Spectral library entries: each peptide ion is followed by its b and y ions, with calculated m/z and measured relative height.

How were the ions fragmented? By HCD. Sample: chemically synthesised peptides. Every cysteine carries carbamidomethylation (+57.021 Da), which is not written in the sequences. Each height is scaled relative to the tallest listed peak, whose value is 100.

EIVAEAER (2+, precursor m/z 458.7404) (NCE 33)
175.119	30	y1
243.134	17	b2
288.143	1	y5++
304.162	5	y2
337.677	1	y6++
342.202	1	b3
375.199	34	y3
413.239	1	b4
504.241	39	y4
575.278	100	y5
674.347	85	y6
787.431	1	y7

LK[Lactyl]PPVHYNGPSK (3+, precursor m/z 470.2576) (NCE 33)
147.113	12	y1
234.145	3	y2
314.207	18	b2
331.198	6	y3
372.724	2	b6++
388.219	10	y4
401.696	23	y7++
411.260	1	b3
451.230	5	y8++
499.756	38	y9++
502.262	10	y5
548.283	100	y10++
648.341	4	y11++
665.325	20	y6
802.384	26	y7
901.453	9	y8
998.505	27	y9

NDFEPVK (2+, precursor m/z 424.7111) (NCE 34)
147.113	88	y1
230.077	20	b2
246.181	17	y2
343.234	100	y3
377.146	4	b3
472.277	16	y4
619.345	22	y5
734.372	9	y6

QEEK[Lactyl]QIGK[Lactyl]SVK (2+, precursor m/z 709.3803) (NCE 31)
147.113	100	y1
246.181	17	y2
258.108	23	b2
333.213	24	y3
358.167	5	b5++
387.151	28	b3
516.308	5	y8++
533.329	11	y4
543.277	1	b8++
590.351	50	y5
703.435	32	y6
715.326	1	b5
828.410	1	b6
831.493	17	y7
1031.609	18	y8
1085.547	1	b8
1160.652	14	y9
1289.695	5	y10

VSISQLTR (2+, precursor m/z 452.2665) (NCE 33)
175.119	19	y1
187.108	19	b2
276.167	8	y2
302.674	2	y5++
389.251	11	y3
517.309	15	y4
604.341	100	y5
717.425	57	y6
804.457	73	y7

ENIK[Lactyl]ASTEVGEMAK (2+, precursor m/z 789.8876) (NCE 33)
147.113	9	y1
218.150	10	y2
244.093	70	b2
349.190	20	y3
357.177	15	b3
478.233	8	y4
535.254	39	y5
557.293	4	b4
611.803	3	y11++
628.330	2	b5
634.323	23	y6
668.345	2	y12++
763.365	12	y7
864.413	20	y8
951.445	63	y9
1022.482	100	y10
1222.598	45	y11
1335.682	5	y12

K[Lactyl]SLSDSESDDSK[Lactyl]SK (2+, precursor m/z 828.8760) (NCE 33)
147.113	7	y1
234.145	16	y2
288.155	64	b2
401.239	48	b3
434.261	17	y3
488.271	8	b4
521.293	35	y4
603.298	7	b5
636.320	23	y5
685.302	1	y12++
690.330	1	b6
751.347	13	y6
819.373	1	b7
838.379	46	y7
906.405	1	b8
967.421	21	y8
1054.453	50	y9
1136.459	2	b10
1169.480	51	y10
1223.491	2	b11
1256.512	100	y11
1369.597	55	y12
1456.629	37	y13

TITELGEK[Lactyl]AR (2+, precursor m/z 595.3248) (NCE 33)
175.119	23	y1
215.139	29	b2
246.156	3	y2
316.187	6	b3
316.672	1	y5++
373.214	3	y6++
445.229	4	b4
446.272	8	y3
575.315	6	y4
632.336	59	y5
745.420	49	y6
874.463	24	y7
975.511	100	y8

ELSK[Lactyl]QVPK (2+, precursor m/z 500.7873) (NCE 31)
147.113	28	y1
243.134	10	b2
244.166	100	y2
336.208	3	y5++
343.234	15	y3
379.724	15	y6++
436.266	6	y7++
471.293	15	y4
658.341	2	b5
671.409	12	y5
757.409	1	b6
758.441	53	y6
854.462	1	b7
871.525	2	y7

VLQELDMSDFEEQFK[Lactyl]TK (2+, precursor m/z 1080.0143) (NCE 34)
147.113	25	y1
213.160	73	b2
248.160	33	y2
341.218	59	b3
448.277	100	y3
470.261	58	b4
595.345	89	y4
723.404	62	y5
852.446	43	y6
981.489	32	y7
1128.557	52	y8
1243.584	38	y9
1330.616	58	y10
1461.657	33	y11
1576.684	44	y12
1689.768	22	y13

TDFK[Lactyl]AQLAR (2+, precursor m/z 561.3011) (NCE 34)
175.119	24	y1
217.082	21	b2
246.156	10	y2
359.240	10	y3
364.150	3	b3
379.730	5	y6++
453.264	5	y7++
487.299	22	y4
558.336	100	y5
564.266	1	b4
635.304	1	b5
758.452	50	y6
905.520	36	y7
1020.547	8	y8

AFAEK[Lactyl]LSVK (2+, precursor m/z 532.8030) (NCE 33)
147.113	19	y1
219.113	42	b2
246.181	5	y2
290.150	6	b3
323.710	1	y5++
333.213	19	y3
388.232	2	y6++
419.193	1	b4
423.750	4	y7++
446.297	15	y4
497.284	4	y8++
619.309	1	b5
646.413	26	y5
775.456	36	y6
846.493	100	y7
918.493	1	b8
993.562	5	y8

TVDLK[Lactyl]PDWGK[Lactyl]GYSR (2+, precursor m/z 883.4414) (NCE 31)
175.119	4	y1
201.123	18	b2
262.151	2	y2
316.150	42	b3
421.219	1	b7++
425.214	1	y3
429.234	17	b4
463.230	1	y7++
482.236	8	y4
569.270	7	y9++
629.350	4	b5
669.328	3	y10++
671.338	1	b11++
682.352	2	y5
726.403	1	b6
739.373	8	y6
783.383	1	y12++
925.453	24	y7
1040.480	6	y8
1137.532	100	y9
1337.648	9	y10
1450.733	1	y11
1504.732	1	b12
1565.759	3	y12

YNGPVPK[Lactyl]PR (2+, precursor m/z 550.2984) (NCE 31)
175.119	48	y1
272.172	48	y2
278.114	12	b2
285.174	17	y4++
335.135	5	b3
383.235	3	y6++
463.243	4	b8++
468.767	2	y8++
472.288	7	y3
569.341	100	y4
628.309	2	b6
668.409	10	y5
765.462	13	y6
822.483	39	y7
936.526	6	y8